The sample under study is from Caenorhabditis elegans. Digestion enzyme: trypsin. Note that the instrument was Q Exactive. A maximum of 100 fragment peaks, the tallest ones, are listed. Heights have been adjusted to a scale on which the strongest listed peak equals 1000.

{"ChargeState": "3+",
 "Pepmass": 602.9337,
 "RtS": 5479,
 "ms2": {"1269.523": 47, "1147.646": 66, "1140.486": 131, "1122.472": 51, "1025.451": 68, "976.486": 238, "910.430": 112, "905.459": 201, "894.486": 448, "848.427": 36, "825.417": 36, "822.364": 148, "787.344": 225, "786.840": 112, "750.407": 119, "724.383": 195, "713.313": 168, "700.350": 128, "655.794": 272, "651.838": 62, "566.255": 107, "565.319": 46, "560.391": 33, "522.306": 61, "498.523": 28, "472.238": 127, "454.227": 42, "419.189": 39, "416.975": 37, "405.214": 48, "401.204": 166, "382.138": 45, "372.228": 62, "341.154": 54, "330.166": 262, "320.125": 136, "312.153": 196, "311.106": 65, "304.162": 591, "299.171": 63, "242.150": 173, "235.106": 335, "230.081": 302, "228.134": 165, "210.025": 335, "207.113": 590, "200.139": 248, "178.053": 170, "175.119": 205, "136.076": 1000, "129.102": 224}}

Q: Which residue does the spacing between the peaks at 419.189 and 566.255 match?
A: Spacing 147.066 -> phenylalanine (F), residue mass 147.068.

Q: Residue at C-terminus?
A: Arginine, i.e. R.

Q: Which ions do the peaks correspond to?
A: Y immonium = 136.08 | y2 = 304.16 | a2 = 207.11 | b2 = 235.11 | y11(2+) = 655.79 | y1 = 175.12 | y12(2+) = 713.31 | y14(2+) = 822.36 | int. FDG = 320.13 | y9 = 1140.49 | y7 = 910.43 | y13(2+) = 786.84 | y4 = 566.26 | y8 = 1025.45 | y9-H2O = 1122.47 | int. KEF = 405.21 | y3 = 419.19

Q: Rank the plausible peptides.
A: YAFDGLDDSKEFDER, probability 99%

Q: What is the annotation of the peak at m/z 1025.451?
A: The peak at m/z 1025.451 belongs to y8, i.e. the last 8 residues (DSKEFDER), charge 1+.

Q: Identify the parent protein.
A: CUB domain-containing protein (CELE_R10H10.3, Q21916), residues 257 to 271.

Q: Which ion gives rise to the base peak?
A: Identity of m/z 136.076: Y immonium - the immonium ion of tyrosine.